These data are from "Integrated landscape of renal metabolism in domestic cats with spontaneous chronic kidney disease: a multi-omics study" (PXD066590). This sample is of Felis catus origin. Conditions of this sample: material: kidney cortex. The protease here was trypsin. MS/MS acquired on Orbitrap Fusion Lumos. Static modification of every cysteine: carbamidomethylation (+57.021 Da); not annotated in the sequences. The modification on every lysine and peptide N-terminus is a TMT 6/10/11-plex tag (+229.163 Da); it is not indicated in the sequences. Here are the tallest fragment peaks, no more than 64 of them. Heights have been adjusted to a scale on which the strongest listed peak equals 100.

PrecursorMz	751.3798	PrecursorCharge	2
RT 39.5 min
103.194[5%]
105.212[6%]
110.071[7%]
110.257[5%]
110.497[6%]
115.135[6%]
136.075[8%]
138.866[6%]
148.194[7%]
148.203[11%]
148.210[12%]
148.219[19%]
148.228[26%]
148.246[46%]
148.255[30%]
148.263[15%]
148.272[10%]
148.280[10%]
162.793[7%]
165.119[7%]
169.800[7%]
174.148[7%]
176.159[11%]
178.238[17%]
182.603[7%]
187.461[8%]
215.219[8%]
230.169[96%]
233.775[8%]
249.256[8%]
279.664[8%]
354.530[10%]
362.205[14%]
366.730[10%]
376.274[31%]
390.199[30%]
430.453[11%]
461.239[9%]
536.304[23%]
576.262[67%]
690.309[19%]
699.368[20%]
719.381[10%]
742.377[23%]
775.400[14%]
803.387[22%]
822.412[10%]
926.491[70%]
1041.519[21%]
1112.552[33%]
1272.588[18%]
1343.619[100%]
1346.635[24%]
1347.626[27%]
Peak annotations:
376.274 y1 +K
536.304 y2 +C
699.368 y3 +Y
926.491 y6 +GGL
1041.519 y7 +D
1112.552 y8 +A
390.199 b1 +C
461.239 b2 +A
576.262 b3 +D
690.309 b5 +GG
803.387 b6 +L
362.205 a1
742.377 precursor-H2O²⁺
136.075 immonium Y
230.169 cleaved tag
Sequences that fit:
  CADGGLYCK [99%]
Modifications: only the fixed ones | Calculated mass: 1500.7471 Da | Error: -1.3 ppm | Explained intensity: 46% | From protein: 1,4-alpha-glucan-branching enzyme (GBE1, Q6T308) | Taxon: Felis catus | Neutral mass: 1500.745 Da